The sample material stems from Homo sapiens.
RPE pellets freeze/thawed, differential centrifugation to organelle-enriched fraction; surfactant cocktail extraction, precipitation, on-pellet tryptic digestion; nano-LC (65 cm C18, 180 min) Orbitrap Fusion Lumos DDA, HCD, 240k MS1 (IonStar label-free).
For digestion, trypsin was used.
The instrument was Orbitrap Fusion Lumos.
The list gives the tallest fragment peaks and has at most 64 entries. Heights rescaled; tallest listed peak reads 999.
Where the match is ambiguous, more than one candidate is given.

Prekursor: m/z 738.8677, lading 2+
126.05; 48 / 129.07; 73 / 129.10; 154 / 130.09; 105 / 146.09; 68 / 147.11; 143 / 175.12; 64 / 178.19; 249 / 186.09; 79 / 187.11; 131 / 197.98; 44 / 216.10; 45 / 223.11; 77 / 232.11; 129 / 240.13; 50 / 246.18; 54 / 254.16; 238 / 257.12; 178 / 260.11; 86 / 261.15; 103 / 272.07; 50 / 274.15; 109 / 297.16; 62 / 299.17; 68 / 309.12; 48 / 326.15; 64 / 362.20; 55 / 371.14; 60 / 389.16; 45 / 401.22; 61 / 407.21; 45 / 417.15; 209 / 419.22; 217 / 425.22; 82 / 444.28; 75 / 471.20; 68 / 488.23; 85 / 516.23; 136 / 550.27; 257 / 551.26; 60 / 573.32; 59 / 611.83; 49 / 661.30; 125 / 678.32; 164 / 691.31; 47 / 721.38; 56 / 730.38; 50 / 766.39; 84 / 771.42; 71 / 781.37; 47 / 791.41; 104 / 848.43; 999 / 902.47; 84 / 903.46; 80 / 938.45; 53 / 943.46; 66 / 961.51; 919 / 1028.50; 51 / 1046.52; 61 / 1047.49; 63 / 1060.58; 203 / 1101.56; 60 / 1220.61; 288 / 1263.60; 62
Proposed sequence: AGQC(+57.02)VIGLQMGTNK
Assignment confidence: confident
Modified residues: carbamidomethylation on C4
Chemical formula: C60H105N19O20S2
Intensity explained: 64%
Bonds covered: 12 of 13
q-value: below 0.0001
Source protein: Calponin-2 (CNN2, Q99439)
Fragment matches: 147.11: y1, 261.15: y2, 362.20: y3, 419.22: y4, 550.27: y5, 678.32: y6, 791.41: y7, 848.43: y8, 961.51: y9, 1060.58: y10, 1220.61: y11, 129.07: b2, 257.12: b3, 417.15: b4, 516.23: b5, 129.10: y1-H2O, 130.09: y1-NH3, 401.22: y4-H2O, 661.30: y6-NH3, 389.16: a4, 488.23: a5, 186.09: GQ internal, 216.10: TN internal, 232.11: C(+57.02)V-CO internal, 260.11: C(+57.02)V internal, 299.17: GLQ internal